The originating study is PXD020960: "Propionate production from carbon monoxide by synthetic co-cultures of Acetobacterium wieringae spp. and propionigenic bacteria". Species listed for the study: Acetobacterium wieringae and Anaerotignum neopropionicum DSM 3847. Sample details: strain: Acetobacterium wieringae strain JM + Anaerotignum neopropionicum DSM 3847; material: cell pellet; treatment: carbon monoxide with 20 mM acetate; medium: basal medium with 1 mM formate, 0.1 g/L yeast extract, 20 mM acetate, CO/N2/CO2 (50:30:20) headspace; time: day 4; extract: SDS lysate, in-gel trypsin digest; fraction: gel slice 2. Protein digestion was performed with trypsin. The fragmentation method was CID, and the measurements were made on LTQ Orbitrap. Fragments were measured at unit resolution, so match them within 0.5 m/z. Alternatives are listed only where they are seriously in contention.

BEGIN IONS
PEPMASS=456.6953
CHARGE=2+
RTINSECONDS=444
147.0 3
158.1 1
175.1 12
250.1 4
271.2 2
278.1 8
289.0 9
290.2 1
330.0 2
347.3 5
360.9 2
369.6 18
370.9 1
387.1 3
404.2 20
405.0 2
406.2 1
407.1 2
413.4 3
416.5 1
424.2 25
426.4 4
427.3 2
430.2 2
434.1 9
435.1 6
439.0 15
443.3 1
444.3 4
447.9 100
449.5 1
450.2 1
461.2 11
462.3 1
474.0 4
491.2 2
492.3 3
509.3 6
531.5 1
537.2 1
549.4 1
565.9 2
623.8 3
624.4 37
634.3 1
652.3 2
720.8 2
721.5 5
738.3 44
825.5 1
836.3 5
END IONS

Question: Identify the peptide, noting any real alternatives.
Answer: SSNYGGGDR [firm, 99%]

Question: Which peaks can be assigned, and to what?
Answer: y3 +GDR 347.3, y4 +G 404.2, y5 +G 461.2, y6 +Y 624.4, y7 +N 738.3, y7(2+) 369.6, y8(2+) +S 413.4, b3 +SSN 289.0, b5 +YG 509.3, y4-17 387.1, y5-17 444.3, b3-18 271.2, b4-18 434.1, b5-17 492.3, a2 147.0, a4 424.2, b2 or y1 175.1, precursor-18(2+) 447.9, y4 M+1 405.0, y5 M+1 462.3

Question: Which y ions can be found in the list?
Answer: y3, y4, y5, y6, y7 and y8.

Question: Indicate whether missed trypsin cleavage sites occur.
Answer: Zero.